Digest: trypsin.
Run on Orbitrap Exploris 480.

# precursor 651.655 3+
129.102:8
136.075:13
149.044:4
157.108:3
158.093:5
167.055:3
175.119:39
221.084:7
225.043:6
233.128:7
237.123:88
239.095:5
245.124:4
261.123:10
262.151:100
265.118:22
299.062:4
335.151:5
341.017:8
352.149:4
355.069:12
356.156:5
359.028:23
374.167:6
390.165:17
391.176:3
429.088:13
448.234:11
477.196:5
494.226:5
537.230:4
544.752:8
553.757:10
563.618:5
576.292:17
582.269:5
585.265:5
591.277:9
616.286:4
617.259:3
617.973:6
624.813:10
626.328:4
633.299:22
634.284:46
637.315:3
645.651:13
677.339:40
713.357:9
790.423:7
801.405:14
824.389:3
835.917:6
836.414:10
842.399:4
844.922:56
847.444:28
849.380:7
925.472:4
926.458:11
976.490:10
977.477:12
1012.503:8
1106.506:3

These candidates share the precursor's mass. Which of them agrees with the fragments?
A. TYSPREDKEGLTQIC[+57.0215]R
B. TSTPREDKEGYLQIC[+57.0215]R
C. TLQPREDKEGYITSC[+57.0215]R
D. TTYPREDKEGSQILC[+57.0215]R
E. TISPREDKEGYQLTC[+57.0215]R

A. Number of matched b and y ions: 18 for A, 5 for B, 3 for C, 4 for D and 4 for E.

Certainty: firm
Assigned peaks:
- imm. Y, 136.08
- y1-H2O, 157.11
- y1-NH3, 158.09
- y1, 175.12
- a2, 237.12
- b2, 265.12
- y2, 335.15
- b3, 352.15
- y3, 448.23
- b9-H2O++, 544.75
- b9++, 553.76
- y14+++, 563.62
- y4, 576.29
- b10++, 582.27
- y15+++, 617.97
- int PREDK, 626.33
- p-H2O+++, 645.65
- y5, 677.34
- y6, 790.42
- y13++, 801.41
- y14-H2O++, 835.92
- y14-NH3++, 836.41
- y14++, 844.92
- y7, 847.44
- b7, 849.38
- y15++, 926.46
- y8, 976.49
- b8, 977.48
- b9, 1106.51